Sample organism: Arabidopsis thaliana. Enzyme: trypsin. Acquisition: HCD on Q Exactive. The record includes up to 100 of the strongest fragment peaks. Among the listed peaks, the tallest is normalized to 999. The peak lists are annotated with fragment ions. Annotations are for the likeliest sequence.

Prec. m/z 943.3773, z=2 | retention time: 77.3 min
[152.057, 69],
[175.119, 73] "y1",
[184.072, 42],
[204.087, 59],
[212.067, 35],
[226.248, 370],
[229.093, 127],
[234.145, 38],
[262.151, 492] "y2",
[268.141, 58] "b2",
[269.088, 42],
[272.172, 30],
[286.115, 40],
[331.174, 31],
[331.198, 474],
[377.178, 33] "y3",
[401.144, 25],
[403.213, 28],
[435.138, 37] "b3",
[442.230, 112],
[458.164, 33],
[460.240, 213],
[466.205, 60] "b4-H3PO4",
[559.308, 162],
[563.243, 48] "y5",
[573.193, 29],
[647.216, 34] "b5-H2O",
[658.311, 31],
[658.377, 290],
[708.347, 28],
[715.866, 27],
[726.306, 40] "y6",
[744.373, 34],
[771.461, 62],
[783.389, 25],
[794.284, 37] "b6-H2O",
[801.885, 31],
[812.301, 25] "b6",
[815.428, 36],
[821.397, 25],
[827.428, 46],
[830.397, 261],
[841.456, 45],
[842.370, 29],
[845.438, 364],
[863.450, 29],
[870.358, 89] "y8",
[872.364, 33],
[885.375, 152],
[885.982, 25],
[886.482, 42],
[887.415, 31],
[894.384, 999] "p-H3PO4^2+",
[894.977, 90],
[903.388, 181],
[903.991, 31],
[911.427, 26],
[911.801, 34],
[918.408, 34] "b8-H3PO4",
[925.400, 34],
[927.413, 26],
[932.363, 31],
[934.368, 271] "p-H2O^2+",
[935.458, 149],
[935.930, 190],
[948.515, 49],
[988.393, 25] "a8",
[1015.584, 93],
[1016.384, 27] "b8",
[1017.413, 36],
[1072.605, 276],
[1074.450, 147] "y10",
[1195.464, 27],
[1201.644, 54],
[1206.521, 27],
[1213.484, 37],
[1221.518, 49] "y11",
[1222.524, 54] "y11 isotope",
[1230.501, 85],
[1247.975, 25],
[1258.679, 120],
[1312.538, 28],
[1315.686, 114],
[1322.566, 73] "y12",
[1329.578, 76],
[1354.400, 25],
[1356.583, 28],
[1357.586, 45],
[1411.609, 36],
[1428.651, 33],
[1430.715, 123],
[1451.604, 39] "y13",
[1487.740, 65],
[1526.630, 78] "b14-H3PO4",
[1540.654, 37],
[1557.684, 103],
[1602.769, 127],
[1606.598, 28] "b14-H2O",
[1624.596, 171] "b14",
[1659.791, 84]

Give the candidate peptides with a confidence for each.
[Gln->pyro-Glu]-QRS[Phospho]ETFGFGSYGEDSR 0.99

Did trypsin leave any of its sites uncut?
1, located after R2.

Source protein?
N6-adenosine-methyltransferase non-catalytic subunit MTB (MTB, Q94AI4), residues 342 to 357; the same sequence is also encoded elsewhere (other genes: 3).

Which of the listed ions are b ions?
b2, b3, b6, b8 and b14.